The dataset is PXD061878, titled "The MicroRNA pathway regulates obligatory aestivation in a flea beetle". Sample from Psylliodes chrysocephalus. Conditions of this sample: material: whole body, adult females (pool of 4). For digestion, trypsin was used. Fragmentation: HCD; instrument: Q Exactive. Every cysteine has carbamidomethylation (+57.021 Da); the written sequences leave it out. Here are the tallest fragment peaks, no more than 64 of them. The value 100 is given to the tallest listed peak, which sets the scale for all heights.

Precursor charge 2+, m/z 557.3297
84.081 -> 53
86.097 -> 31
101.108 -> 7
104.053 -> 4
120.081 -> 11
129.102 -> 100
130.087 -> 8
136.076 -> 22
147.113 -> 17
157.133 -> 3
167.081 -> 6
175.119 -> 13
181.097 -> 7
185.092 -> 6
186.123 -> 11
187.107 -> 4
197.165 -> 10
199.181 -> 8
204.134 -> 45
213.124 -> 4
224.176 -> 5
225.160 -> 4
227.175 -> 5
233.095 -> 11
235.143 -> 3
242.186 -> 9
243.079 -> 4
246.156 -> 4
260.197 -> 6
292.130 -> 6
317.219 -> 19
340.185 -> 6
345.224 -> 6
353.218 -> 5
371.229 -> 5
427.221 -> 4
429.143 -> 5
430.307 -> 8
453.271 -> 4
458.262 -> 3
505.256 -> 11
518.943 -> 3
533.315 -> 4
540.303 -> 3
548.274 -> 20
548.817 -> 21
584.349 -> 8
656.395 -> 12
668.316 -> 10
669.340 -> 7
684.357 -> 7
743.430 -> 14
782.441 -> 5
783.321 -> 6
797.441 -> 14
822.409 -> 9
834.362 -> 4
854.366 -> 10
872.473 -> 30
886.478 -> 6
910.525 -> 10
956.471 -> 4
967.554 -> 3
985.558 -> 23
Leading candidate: KLESPEIIGK
Confidence: almost certain, 99%
Modified residues: none | Chemical formula: C50H88N12O16 | Matched intensity: 69% | Bond coverage: 8 of 9 | Protein match: Uncharacterized protein (PSYICH_LOCUS14928, A0A9P0GMS7) | Species: Psylliodes chrysocephalus | Neutral mass: 1112.645 Da | Order taken from the database: P5-E6
Peak identities: 84.081 immonium K-17, 86.097 immonium L/I, 101.108 a1, 129.102 y1-18, 130.087 y1-17, 147.113 y1, 167.081 SP-18 internal, 185.092 SP internal, 186.123 y2-18, 187.107 y2-17, 199.181 II-28 internal, 204.134 y2, 224.176 b2-18, 225.160 b2-17, 227.175 II internal, 242.186 b2, 317.219 y3, 340.185 PEI internal, 353.218 b3-18, 371.229 b3, 427.221 LESP internal, 430.307 y4, 453.271 PEII internal, 458.262 b4, 548.817 prec-17(2+), 656.395 y6, 684.357 b6, 743.430 y7, 797.441 b7, 872.473 y8, 910.525 b8, 967.554 b9, 985.558 y9